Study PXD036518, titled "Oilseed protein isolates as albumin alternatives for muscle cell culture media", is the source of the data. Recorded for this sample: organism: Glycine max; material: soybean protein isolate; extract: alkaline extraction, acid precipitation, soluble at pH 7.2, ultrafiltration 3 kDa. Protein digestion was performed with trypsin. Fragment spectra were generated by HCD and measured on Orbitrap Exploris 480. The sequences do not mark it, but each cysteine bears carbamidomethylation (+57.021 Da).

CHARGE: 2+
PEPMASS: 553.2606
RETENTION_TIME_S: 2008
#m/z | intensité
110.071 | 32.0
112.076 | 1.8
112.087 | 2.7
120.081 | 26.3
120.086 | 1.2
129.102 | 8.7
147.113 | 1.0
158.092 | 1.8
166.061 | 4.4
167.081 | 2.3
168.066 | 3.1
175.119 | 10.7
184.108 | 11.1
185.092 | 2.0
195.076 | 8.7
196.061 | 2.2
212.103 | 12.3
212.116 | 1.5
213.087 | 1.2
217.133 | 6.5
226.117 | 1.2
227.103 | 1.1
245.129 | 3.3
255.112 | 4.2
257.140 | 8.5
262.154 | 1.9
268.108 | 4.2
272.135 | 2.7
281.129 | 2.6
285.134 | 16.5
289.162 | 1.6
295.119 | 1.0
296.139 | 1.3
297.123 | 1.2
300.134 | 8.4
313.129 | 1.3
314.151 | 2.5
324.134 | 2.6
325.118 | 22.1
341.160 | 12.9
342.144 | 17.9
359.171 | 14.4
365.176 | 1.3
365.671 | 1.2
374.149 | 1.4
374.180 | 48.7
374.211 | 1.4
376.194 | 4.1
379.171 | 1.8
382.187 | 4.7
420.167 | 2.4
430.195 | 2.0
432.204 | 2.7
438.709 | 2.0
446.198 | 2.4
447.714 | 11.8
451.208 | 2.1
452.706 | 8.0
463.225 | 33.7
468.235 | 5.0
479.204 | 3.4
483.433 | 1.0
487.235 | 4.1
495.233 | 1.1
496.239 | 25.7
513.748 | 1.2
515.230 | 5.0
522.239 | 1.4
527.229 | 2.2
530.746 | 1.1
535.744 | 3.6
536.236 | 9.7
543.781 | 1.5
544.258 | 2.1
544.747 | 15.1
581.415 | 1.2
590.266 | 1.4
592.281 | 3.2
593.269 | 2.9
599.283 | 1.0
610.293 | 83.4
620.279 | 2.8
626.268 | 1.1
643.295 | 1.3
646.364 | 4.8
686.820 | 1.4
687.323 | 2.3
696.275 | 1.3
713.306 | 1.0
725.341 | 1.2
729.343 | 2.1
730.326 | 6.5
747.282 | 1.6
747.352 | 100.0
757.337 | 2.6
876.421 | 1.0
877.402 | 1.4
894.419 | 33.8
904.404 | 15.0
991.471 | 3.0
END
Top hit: NPFHFSSNR 99%
Elemental formula: C49H68N16O14
Monoisotopic mass: 1104.5101 Da
Mass error: -3.1 ppm
Matched intensity: 74%
Bonds covered: 8 of 8
Annotated peaks:
  110.071 imm. H
  112.087 imm. R-NH3
  120.081 imm. F
  158.092 y1-NH3
  175.119 y1
  184.108 a2
  195.076 b2-NH3
  212.103 b2
  217.133 int PF-CO
  245.129 int PF
  257.140 int FH-CO
  272.135 y2-NH3
  285.134 int FH
  289.162 y2
  341.160 b3-H2O
  342.144 b3-NH3
  359.171 b3
  365.176 y6-H2O++
  365.671 b6++
  374.180 y6++
  376.194 y3
  382.187 int PFH
  432.204 int FHF
  438.709 y7-H2O++
  446.198 y4-NH3
  447.714 y7++
  463.225 y4
  479.204 b4-NH3
  487.235 y8-H2O++
  544.258 precursor-H2O++
  544.747 precursor-NH3++
  592.281 y5-H2O
  593.269 y5-NH3
  610.293 y5
  626.268 b5-NH3
  643.295 b5
  713.306 b6-NH3
  729.343 y6-H2O
  730.326 b6
  747.352 y6
  877.402 y7-NH3
  894.419 y7
  991.471 y8